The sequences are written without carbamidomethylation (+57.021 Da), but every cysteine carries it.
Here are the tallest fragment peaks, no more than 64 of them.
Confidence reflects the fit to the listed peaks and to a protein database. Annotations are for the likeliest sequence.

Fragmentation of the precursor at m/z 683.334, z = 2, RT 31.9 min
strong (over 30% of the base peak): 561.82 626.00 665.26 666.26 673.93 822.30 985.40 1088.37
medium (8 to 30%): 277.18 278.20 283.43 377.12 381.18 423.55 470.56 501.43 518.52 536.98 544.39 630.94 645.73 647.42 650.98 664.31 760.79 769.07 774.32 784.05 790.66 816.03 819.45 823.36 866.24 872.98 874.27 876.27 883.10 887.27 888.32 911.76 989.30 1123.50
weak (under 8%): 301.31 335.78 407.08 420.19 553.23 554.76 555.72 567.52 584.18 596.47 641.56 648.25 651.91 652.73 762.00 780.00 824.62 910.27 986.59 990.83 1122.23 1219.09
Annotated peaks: y2 278.20 | y3 377.12 | b4 381.18 | y9 2+ 561.82 | y11 2+ 626.00 | precursor-H2O 2+ 673.93 | y7 822.30 | y7 isotope 823.36 | b8 876.27 | y8 985.40 | y8 isotope 986.59 | b9 989.30 | b10 1088.37
Call: DGAHYFQGIVMK
Confidence: 0.99
Mods: none | Chemical formula: C62H92N16O17S | Theoretical neutral mass: 1364.6547 Da | Bonds covered: 7 of 11 | Protein match: Asparagine--tRNA ligase (asnS, A0A2T5ILL7) | Location: 34-45 | Organism: Trichococcus patagoniensis | Residues whose order the peaks leave open: G2-A3, F6-G8, M11-K12

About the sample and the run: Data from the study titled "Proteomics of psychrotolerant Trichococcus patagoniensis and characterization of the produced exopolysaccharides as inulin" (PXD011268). Organism: Trichococcus patagoniensis. The sample: strain: DSM 18806T; material: cells; treatment: growth at 30 °C; extract: French press lysate, in-gel tryptic digest; fraction: gel slice b. Proteins were cut into peptides with trypsin. Mass spectrometer: LTQ Orbitrap. Fragmentation method: CID. Expect fragment mass errors of up to 0.5 m/z.